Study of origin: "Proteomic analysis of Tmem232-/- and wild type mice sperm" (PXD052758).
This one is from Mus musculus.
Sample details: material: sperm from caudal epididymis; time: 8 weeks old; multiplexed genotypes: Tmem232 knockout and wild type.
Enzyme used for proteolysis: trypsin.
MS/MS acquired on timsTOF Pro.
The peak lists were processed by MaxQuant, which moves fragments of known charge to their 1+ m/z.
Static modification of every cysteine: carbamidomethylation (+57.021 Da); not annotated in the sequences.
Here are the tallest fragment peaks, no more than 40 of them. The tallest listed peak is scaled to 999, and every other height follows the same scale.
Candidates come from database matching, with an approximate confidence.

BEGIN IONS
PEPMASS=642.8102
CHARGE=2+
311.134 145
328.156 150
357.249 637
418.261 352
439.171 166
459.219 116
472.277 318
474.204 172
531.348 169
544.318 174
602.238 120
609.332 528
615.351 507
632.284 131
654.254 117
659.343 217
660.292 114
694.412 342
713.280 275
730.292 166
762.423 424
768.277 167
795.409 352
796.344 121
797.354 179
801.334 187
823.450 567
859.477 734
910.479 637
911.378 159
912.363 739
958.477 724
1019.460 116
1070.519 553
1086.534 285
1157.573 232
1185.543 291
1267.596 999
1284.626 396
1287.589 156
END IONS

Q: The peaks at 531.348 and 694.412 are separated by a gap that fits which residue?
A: The two peaks differ by 163.064; this matches tyrosine (Y), residue mass 163.063.

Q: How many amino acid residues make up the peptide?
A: A total of 11 residues.

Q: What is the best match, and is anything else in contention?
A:
1. VDCSEYLALSK (0.99)

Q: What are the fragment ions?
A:
418.26 → y4
531.35 → y5 +L
694.41 → y6 +Y
823.45 → y7 +E
910.48 → y8 +S
1070.52 → y9 +C
1185.54 → y10 +D

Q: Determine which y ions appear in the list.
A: y4, y5, y6, y7, y8, y9 and y10.

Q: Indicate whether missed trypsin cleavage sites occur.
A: Zero missed sites.

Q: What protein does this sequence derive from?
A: Serine peptidase inhibitor, Kazal type 5 (Spink5, Q148R4), residues 558 to 568.